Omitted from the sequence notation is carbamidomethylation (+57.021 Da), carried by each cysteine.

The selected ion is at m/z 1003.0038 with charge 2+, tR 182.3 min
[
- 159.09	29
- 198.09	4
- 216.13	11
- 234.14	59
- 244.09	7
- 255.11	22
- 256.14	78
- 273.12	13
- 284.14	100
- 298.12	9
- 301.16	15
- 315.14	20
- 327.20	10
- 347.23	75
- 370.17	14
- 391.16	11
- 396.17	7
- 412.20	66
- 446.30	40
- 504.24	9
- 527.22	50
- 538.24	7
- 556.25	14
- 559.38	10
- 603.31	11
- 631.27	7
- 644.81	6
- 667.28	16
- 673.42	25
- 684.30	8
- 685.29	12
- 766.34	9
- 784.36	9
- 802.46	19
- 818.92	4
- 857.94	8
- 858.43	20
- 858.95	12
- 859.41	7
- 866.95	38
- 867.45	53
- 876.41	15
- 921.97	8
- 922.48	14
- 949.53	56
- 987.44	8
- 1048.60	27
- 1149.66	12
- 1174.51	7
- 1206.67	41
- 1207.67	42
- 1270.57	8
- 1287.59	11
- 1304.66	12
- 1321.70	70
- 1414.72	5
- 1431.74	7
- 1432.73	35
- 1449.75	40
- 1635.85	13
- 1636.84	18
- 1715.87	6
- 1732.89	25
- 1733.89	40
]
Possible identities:
* GSQPWQDGTVFENLVLSK | 99%
Modified residues: none; Formula: C90H137N23O29; Calculated monoisotopic mass: 2003.9953 Da; Intensity explained: 88%; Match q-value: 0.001; Protein: Probable sugar-binding periplasmic protein (PA3190, Q9HZ48); Order taken from the database: G1-Q3, S17-K18
Labelled peaks:
- y2, 234.14
- y3, 347.23
- y4, 446.30
- y5, 559.38
- y6, 673.42
- y7, 802.46
- y8, 949.53
- y9, 1048.60
- y10, 1149.66
- y11, 1206.67
- y12, 1321.70
- y13, 1449.75
- y14, 1635.85
- y15, 1732.89
- y15(2+), 866.95
- b3, 273.12
- b4, 370.17
- b5, 556.25
- b6, 684.30
- y2-H2O, 216.13
- y12-NH3, 1304.66
- y13-H2O, 1431.74
- y13-NH3, 1432.73
- y15-NH3, 1715.87
- y15-H2O(2+), 857.94
- y15-NH3(2+), 858.43
- y16-H2O(2+), 921.97
- b3-H2O, 255.11
- b5-H2O, 538.24
- b6-NH3, 667.28
- internal QD, 244.09
- internal PW-CO, 256.14
- internal PW, 284.14
- internal WQ, 315.14
- internal NLV, 327.20
- internal FEN, 391.16
- internal QPW, 412.20
- internal FENL, 504.24
- internal PWQD, 527.22
- internal PWQDGT, 685.29
- W immonium, 159.09
- y15(2+) 13C, 867.45
- y11 13C, 1207.67
- y14 13C, 1636.84
- y15 13C, 1733.89

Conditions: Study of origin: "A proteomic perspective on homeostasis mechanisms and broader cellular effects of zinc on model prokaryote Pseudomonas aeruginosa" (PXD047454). Sample organism: Pseudomonas aeruginosa PAO1. Cleavage enzyme: trypsin. Recorded on Q Exactive.